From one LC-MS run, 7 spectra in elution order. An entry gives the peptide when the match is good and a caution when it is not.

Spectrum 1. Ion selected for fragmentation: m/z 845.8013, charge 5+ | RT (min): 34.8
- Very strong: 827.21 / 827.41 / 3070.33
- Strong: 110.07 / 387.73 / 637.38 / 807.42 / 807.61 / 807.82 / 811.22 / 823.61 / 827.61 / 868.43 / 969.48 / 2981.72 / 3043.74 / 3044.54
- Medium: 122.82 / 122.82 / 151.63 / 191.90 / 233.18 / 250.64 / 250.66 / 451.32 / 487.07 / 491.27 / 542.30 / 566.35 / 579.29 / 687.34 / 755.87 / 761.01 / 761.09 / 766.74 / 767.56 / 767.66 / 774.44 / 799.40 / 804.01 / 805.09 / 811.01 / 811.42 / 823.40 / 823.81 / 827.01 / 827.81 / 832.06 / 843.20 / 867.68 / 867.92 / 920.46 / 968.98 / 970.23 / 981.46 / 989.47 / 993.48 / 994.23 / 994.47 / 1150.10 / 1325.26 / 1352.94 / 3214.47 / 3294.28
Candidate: [TMTpro]-K[TMTpro]GS[Phospho]LDS[Phospho]DNDDEK[TMTpro]DPQHSSNATHHADK[TMTpro]
Confidence: 0.40
Other candidates: other 0.60
Labelled peaks:
| m/z | ion |
|---|---|
| 451.32 | y1 +K[TMTpro] |
| 566.35 | y2 +D |
| 637.38 | y3 +A |
| 774.44 | y4 +H |
| 387.73 | y4^2 |
| 542.30 | y7^2 +ATH |
| 110.07 | imm. H |

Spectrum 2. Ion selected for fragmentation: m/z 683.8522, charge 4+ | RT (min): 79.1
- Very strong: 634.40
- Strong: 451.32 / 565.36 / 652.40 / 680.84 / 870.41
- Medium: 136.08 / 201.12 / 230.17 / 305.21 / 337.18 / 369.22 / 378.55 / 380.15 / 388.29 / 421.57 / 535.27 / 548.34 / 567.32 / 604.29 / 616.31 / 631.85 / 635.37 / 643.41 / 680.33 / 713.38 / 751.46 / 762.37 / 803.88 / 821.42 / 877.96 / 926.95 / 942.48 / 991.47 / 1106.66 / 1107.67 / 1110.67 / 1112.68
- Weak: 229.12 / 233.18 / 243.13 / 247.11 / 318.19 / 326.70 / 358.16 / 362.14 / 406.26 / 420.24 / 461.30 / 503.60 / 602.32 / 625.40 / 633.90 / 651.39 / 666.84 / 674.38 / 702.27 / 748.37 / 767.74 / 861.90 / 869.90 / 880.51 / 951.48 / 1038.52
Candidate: [TMTpro]-DDS[Phospho]PK[TMTpro]EYTDLEVSNK[TMTpro]
Confidence: 0.99
Explained intensity: 62%
Protein match: Reticulon-4 (Rtn4, Q99P72)
Residues whose order the peaks leave open: P4-K5, T8-D9
Labelled peaks:
| m/z | ion |
|---|---|
| 451.32 | y1 +K[TMTpro] |
| 565.36 | y2 +N |
| 652.40 | y3 +S |
| 326.70 | y3^2 |
| 751.46 | y4 +V |
| 880.51 | y5 +E |
| 420.24 | b1 +[TMTpro]-D |
| 535.27 | b2 +D |
| 702.27 | b3 +S[Phospho] |
| 616.31 | b5^2 +PK[TMTpro] |
| 680.84 | b6^2 +E |
| 762.37 | b7^2 +Y |
| 870.41 | b9^2 +TD |
| 926.95 | b10^2 +L |
| 991.47 | b11^2 +E |
| 548.34 | y2-17 |
| 635.37 | y3-17 |
| 318.19 | y3-17^2 |
| 604.29 | b3-98 |
| 567.32 | b5-98^2 |
| 631.85 | b6-98^2 |
| 713.38 | b7-98^2 |
| 803.88 | b8-18^2 |
| 821.42 | b9-98^2 |
| 877.96 | b10-98^2 |
| 942.48 | b11-98^2 |
| 201.12 | int(DL-28) |
| 229.12 | int(DL) |
| 243.13 | int(LE) |
| 358.16 | int(DLE) |
| 362.14 | int(YTD-18) |
| 380.15 | int(YTD) |
| 136.08 | imm. Y |
| 305.21 | intact tag |

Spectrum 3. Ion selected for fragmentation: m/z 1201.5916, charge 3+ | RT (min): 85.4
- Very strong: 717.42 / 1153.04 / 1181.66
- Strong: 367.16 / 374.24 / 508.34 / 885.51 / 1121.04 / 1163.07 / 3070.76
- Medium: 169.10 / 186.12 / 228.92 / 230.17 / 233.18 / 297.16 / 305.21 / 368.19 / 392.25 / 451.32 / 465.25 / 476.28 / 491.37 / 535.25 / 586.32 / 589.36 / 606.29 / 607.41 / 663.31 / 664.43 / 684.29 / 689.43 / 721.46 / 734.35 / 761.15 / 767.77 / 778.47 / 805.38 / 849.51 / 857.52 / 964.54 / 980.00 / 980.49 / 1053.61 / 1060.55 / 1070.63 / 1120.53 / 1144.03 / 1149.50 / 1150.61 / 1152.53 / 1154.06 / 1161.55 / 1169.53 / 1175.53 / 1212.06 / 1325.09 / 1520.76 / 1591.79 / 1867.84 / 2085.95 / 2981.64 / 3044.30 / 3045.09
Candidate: [TMTpro]-GNLQPAPAQPPGDPAAQASVS[Phospho]NGEDAGGGVGK[TMTpro]
Confidence: 0.45
Other candidates: [TMTpro]-GNLQPAPAQPPGDPAAQAS[Phospho]VSNGEDAGGGVGK[TMTpro] 0.45
Too few site-determining ions to place the modification firmly.
Protein match: Ubiquitin domain-containing protein UBFD1 (Ubfd1, Q78JW9)
Labelled peaks, taking the likeliest candidate:
| m/z | ion |
|---|---|
| 451.32 | y1 +K[TMTpro] |
| 508.34 | y2 +G |
| 607.41 | y3 +V |
| 664.43 | y4 +G |
| 721.46 | y5 +G |
| 778.47 | y6 +G |
| 849.51 | y7 +A |
| 964.54 | y8 +D |
| 1150.61 | y10 +GE |
| 476.28 | b2 +[TMTpro]-GN |
| 589.36 | b3 +L |
| 717.42 | b4 +Q |
| 885.51 | b6 +PA |
| 1053.61 | b8 +PA |
| 1181.66 | b9 +Q |
| 689.43 | a4 |
| 857.52 | a6 |
| 297.16 | int(QPA) |
| 367.16 | int(PPGD) |
| 368.19 | int(APAQ) |
| 465.25 | int(PAPAQ) |
| 535.25 | int(PPGDPA) |
| 305.21 | intact tag |

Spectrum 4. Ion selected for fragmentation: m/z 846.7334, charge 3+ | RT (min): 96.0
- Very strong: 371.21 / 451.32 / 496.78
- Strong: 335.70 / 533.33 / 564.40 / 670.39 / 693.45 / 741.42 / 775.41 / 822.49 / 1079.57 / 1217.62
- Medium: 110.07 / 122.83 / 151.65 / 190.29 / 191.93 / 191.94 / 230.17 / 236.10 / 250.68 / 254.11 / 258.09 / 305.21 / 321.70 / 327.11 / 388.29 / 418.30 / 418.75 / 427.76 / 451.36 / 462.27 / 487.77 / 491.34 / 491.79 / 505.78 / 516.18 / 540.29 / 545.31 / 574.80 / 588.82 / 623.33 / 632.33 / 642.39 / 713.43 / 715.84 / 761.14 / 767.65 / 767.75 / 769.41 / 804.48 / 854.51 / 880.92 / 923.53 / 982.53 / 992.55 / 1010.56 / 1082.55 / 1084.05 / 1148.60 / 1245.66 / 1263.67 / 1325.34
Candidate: [TMTpro]-LDHALS[Phospho]SPSS[Phospho]PC[Carbamidomethyl]EEIK[TMTpro]
Confidence: 0.80
Other candidates: [TMTpro]-LDHALSS[Phospho]PSS[Phospho]PC[Carbamidomethyl]EEIK[TMTpro] 0.15
Too few site-determining ions to place the modification firmly.
Protein match: Phytanoyl-CoA hydroxylase-interacting protein-like (Phyhipl, Q8BGT8)
Labelled peaks, taking the likeliest candidate:
| m/z | ion |
|---|---|
| 451.32 | y1 +K[TMTpro] |
| 564.40 | y2 +I |
| 693.45 | y3 +E |
| 822.49 | y4 +E |
| 982.53 | y5 +C[Carbamidomethyl] |
| 1079.57 | y6 +P |
| 540.29 | y6^2 |
| 715.84 | y9^2 +PSS[Phospho] |
| 418.30 | b1 +[TMTpro]-L |
| 533.33 | b2 +D |
| 670.39 | b3 +H |
| 335.70 | b3^2 |
| 741.42 | b4 +A |
| 371.21 | b4^2 |
| 854.51 | b5 +L |
| 427.76 | b5^2 |
| 804.48 | y4-18 |
| 1148.60 | y7-98 |
| 574.80 | y7-98^2 |
| 418.75 | b5-18^2 |
| 923.53 | b6-98 |
| 462.27 | b6-98^2 |
| 1010.56 | b7-98 |
| 505.78 | b7-98^2 |
| 642.39 | a3 |
| 713.43 | a4 |
| 258.09 | int(PC[Carbamidomethyl]) |
| 516.18 | int(PC[Carbamidomethyl]EE) |
| 110.07 | imm. H |
| 305.21 | intact tag |

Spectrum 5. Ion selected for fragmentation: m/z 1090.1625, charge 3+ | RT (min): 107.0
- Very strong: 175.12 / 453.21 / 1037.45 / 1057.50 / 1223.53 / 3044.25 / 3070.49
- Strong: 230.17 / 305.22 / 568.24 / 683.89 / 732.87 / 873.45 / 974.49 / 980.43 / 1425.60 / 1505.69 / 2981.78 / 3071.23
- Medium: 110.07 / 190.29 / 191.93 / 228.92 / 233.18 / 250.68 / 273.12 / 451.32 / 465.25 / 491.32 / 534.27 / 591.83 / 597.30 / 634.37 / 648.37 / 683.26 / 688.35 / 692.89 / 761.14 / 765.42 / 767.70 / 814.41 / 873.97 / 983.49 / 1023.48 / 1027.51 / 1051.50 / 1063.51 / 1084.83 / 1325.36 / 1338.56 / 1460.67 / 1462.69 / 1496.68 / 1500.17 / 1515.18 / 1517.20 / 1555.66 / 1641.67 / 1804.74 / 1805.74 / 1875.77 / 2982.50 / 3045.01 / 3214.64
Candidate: [TMTpro]-C[Carbamidomethyl]S[Phospho]K[TMTpro]ESLAYSESDWGPSLDDYDR
Confidence: 0.95
Explained intensity: 57%
Protein match: Serine/threonine-protein kinase PAK 5 (Pak5, Q8C015)
Residues whose order the peaks leave open: S2-E4, S5-L6, S9-E10, P15-L17, Y20-D21
Labelled peaks:
| m/z | ion |
|---|---|
| 175.12 | y1 +R |
| 453.21 | y3 +YD |
| 568.24 | y4 +D |
| 683.26 | y5 +D |
| 980.43 | y8 +PSL |
| 1037.45 | y9 +G |
| 1223.53 | y10 +W |
| 1338.56 | y11 +D |
| 1425.60 | y12 +S |
| 1641.67 | y14 +SE |
| 1804.74 | y15 +Y |
| 1875.77 | y16 +A |
| 465.25 | b1 +[TMTpro]-C[Carbamidomethyl] |
| 597.30 | b4^2 +S[Phospho]K[TMTpro]E |
| 732.87 | b7^2 +SLA |
| 814.41 | b8^2 +Y |
| 1023.48 | b12^2 |
| 273.12 | y2-17 |
| 534.27 | b2-98 |
| 591.83 | b5-98^2 |
| 648.37 | b6-98^2 |
| 688.35 | b6-18^2 |
| 683.89 | b7-98^2 |
| 765.42 | b8-98^2 |
| 873.45 | b10-98^2 |
| 974.49 | b12-98^2 |
| 1057.50 | prec-98^3 |
| 305.22 | intact tag |
| 1805.74 | y15 iso1 |

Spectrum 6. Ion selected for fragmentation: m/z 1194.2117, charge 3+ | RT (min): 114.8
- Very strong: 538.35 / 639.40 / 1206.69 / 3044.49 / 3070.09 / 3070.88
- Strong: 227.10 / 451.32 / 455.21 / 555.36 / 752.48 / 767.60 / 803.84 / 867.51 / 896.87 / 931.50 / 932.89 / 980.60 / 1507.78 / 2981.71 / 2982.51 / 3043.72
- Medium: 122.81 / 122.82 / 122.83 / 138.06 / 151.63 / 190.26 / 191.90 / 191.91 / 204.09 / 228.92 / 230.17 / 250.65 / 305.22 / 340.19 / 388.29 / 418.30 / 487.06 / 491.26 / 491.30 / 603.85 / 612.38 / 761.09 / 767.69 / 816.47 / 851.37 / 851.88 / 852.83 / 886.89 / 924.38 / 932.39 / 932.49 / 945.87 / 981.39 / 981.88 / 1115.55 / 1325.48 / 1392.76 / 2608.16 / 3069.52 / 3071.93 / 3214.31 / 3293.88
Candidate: [TMTpro]-LHGGFDS[Phospho]DC[Carbamidomethyl]SEDGEALNGEPELDLTSK[TMTpro]
Confidence: 0.75
Other candidates: [TMTpro]-LHGGFDSDC[Carbamidomethyl]S[Phospho]EDGEALNGEPELDLTSK[TMTpro] 0.20
Too few site-determining ions to place the modification firmly.
Protein match: GTP-binding protein 1 (Gtpbp1, O08582)
Labelled peaks, taking the likeliest candidate:
| m/z | ion |
|---|---|
| 451.32 | y1 +K[TMTpro] |
| 538.35 | y2 +S |
| 639.40 | y3 +T |
| 752.48 | y4 +L |
| 867.51 | y5 +D |
| 980.60 | y6 +L |
| 1206.69 | y8 +PE |
| 603.85 | y8^2 |
| 1392.76 | y10 +GE |
| 418.30 | b1 +[TMTpro]-L |
| 555.36 | b2 +H |
| 612.38 | b3 +G |
| 816.47 | b5 +GF |
| 931.50 | b6 +D |
| 852.83 | b12^2 |
| 945.87 | b14^2 +GE |
| 981.39 | b15^2 +A |
| 1115.55 | b8-98 |
| 803.84 | b12-98^2 |
| 896.87 | b14-98^2 |
| 932.39 | b15-98^2 |
| 227.10 | int(EP) |
| 340.19 | int(PEL) |
| 455.21 | int(PELD) |
| 305.22 | intact tag |
| 932.89 | b15-98^2 iso1 |

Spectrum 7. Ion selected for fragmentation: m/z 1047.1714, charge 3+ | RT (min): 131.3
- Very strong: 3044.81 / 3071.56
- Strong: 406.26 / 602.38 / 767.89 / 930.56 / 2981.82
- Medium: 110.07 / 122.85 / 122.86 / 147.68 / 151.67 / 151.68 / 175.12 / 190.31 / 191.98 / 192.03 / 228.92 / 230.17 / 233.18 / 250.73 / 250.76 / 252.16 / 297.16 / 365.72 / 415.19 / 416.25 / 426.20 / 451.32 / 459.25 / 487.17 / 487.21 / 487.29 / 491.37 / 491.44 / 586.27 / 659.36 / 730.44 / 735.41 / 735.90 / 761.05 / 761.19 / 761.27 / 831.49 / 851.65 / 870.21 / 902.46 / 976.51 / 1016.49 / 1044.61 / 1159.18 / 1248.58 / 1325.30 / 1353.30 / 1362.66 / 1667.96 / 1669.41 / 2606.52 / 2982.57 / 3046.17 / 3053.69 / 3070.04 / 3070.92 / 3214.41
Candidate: [TMTpro]-TPVQTVNIS[Phospho]NELIS[Phospho]YNQDTVFHR
Confidence: 0.95
Explained intensity: 25%
Protein match: D(1B) dopamine receptor (Drd5, Q8BLD9)
Residues whose order the peaks leave open: P2-V3, I8-Y15, Q17-D18, T19-V20, F21-H22
Labelled peaks:
| m/z | ion |
|---|---|
| 175.12 | y1 +R |
| 459.25 | y3 +FH |
| 659.36 | y5 +TV |
| 902.46 | y7 +QD |
| 1016.49 | y8 +N |
| 406.26 | b1 +[TMTpro]-T |
| 602.38 | b3 +PV |
| 730.44 | b4 +Q |
| 831.49 | b5 +T |
| 930.56 | b6 +V |
| 1044.61 | b7 +N |
| 1248.58 | y10-98 |
| 110.07 | imm. H |

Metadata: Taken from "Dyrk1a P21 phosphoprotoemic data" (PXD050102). The sample analysed here came from Mus musculus. Recorded for this sample: material: whole brain; time: postnatal day 21; extract: phosphopeptide immunoaffinity enrichment. The sample was digested using trypsin. Spectra were acquired by HCD fragmentation; the instrument was Orbitrap Fusion.